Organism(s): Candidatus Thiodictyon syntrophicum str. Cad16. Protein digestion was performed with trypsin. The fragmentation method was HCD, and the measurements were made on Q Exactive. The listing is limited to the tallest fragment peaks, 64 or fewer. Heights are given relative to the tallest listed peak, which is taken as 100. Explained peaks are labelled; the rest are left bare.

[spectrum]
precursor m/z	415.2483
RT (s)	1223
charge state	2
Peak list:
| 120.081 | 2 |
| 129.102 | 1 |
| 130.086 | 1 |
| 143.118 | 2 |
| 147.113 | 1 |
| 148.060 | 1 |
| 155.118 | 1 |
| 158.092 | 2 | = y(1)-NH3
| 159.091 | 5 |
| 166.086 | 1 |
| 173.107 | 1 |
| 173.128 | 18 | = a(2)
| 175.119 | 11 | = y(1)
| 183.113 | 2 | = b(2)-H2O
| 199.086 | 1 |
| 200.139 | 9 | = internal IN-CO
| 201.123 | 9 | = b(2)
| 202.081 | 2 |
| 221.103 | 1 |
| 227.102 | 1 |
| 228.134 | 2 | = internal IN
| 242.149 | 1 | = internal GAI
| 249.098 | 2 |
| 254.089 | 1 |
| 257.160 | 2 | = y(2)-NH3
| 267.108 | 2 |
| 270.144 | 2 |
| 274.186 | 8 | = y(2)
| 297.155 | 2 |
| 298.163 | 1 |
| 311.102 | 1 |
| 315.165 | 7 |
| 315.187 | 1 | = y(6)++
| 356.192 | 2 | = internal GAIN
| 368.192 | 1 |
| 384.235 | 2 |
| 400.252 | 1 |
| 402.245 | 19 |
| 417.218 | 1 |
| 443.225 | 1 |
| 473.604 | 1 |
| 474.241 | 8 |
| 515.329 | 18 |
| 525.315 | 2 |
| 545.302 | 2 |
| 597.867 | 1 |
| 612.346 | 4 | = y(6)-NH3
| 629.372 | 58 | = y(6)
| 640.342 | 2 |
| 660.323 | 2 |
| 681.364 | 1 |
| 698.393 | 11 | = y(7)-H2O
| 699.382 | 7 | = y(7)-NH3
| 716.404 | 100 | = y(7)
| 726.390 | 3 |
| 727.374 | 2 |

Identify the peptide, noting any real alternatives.
1. LSGAINVR [very likely]

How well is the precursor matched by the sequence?
The theoretical value, m/z 415.2482, yields a relative error of +0.4 ppm.

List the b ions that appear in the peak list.
b2.